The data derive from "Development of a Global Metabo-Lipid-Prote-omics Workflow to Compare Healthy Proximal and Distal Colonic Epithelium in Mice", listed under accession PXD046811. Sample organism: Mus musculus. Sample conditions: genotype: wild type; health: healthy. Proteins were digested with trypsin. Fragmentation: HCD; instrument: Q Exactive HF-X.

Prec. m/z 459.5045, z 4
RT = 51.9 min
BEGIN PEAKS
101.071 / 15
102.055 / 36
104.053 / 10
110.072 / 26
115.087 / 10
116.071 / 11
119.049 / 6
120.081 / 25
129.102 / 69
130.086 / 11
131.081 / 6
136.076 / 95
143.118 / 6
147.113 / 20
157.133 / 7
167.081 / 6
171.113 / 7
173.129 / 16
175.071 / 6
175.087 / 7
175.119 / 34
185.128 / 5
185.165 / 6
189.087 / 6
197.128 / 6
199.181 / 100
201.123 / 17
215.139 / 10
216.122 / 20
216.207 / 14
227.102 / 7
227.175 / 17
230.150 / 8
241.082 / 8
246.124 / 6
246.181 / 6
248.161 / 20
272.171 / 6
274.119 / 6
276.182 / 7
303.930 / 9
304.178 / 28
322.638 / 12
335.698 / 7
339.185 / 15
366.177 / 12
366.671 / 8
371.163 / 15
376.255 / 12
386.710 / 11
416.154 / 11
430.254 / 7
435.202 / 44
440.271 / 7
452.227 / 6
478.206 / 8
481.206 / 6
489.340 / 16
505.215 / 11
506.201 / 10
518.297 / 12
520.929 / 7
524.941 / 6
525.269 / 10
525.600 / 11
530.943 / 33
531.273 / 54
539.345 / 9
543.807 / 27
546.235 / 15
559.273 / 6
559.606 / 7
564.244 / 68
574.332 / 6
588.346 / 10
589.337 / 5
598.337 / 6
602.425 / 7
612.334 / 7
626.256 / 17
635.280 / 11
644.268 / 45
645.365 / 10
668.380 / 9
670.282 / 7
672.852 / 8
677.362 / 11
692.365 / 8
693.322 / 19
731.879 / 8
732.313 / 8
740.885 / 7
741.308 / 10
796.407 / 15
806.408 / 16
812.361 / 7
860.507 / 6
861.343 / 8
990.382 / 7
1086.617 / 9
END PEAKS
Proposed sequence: LIQEQHPEEELIKTK, probability 99%
Modifications: none | Formula: C81H135N21O27 | Precursor mass error: +2.9 ppm | Bonds covered: 10 of 14 | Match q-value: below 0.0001 | Protein: Spectrin alpha chain, non-erythrocytic 1 (Sptan1, P16546) | Order not fixed by the main ion series: E4-Q5, P7-E8
Peak labels: 101.071 [imm(Q)], 102.055 [imm(E)], 110.072 [imm(H)], 116.071 [y2-NH3²⁺], 129.102 [y1-H2O], 130.086 [y1-NH3], 147.113 [y1], 199.181 [a2], 227.175 [b2], 230.150 [y2-H2O], 248.161 [y2], 376.255 [y3], 489.340 [y4], 543.807 [y9²⁺], 602.425 [y5], 612.334 [b5], 731.879 [y12-H2O²⁺], 740.885 [y12²⁺], 796.407 [y13-NH3²⁺], 860.507 [y7]
Likely also present: YDHLDPAEMER [z=3] - 175.119 [y1], 416.154 [b3], 435.202 [y3], 564.244 [y4], 635.280 [y5], 644.268 [b5], 812.361 [b7]